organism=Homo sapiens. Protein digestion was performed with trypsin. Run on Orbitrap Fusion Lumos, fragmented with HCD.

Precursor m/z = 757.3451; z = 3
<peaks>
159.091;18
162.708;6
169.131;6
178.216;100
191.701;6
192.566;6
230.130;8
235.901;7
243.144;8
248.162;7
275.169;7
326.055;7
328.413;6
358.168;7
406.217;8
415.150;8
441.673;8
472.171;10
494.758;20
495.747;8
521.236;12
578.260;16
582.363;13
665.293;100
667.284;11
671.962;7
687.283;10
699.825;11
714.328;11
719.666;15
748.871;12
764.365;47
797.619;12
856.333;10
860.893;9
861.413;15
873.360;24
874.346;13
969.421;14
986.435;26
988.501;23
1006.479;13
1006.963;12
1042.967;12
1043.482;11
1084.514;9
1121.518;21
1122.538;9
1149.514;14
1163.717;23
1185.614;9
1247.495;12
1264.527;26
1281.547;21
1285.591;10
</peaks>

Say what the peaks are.
275.169  y2 +QK
406.217  y3 +M
521.236  y4 +D
578.260  y5 +G
665.293  y6 +S
764.365  y7 +V
1006.479  y8 +K[GG]
1121.518  y9 +D
860.893  y14²⁺
1006.963  y16²⁺ +EY
687.283  b5
873.360  b7 +AD
986.435  b8 +I
1149.514  b9 +Y
1264.527  b10 +D
988.501  y8-H2O
230.130  a2
159.091  imm W

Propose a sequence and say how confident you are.
WAEYHADIYDK[GG]VSGDMQK
Estimated probability: 0.99

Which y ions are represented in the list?
y2, y3, y4, y5, y6, y7, y8, y9, y14 and y16.

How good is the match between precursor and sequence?
The expected m/z is 757.3443, making the error +1.1 ppm.

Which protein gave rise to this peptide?
14 kDa phosphohistidine phosphatase (PHPT1, Q9NRX4), residues 49 to 66.

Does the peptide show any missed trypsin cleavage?
Missed sites: 0.